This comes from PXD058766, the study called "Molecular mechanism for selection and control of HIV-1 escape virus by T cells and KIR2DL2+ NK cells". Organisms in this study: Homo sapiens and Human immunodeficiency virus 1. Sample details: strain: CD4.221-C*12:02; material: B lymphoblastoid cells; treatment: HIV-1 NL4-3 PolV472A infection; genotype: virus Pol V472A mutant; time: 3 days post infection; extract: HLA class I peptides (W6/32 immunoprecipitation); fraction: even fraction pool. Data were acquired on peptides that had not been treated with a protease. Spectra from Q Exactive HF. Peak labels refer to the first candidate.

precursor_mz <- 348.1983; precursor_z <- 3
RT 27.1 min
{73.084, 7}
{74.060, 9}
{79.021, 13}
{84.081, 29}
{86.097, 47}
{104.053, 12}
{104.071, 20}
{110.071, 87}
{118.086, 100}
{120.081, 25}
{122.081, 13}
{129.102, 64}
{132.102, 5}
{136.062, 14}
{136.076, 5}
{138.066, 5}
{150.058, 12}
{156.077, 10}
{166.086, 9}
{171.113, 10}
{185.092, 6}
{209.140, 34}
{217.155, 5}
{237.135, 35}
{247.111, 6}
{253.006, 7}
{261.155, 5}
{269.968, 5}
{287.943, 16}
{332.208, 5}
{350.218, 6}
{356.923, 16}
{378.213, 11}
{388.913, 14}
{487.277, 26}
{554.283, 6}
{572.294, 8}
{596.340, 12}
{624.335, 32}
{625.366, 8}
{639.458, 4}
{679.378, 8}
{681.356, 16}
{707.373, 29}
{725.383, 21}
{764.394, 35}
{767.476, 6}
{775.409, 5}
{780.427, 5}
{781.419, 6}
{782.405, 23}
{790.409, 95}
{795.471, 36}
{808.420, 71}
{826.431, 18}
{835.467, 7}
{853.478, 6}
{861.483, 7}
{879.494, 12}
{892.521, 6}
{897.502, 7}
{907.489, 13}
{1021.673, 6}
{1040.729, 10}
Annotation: y1 +V = 118.086 | y2 +V = 217.155 | b2 +HV = 237.135 | b3 +I = 350.218 | b4 +H = 487.277 | b5 +H = 624.335 | b6 +T = 725.383 | b7 +T = 826.431 | b3-18 = 332.208 | b6-18 = 707.373 | b7-18 = 808.420 | b8-18 = 907.489 | a2 = 209.140 | a5 = 596.340 | imm T = 74.060 | imm L/I = 86.097 | imm H = 110.071
Best hit: HVIHHTTVV
Confidence: confident, 99%
Modifications: none
Mass error: +1.1 ppm
Share of listed intensity explained: 45%
Bonds covered: 7 of 8
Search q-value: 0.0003
Observed mass: 1041.573 Da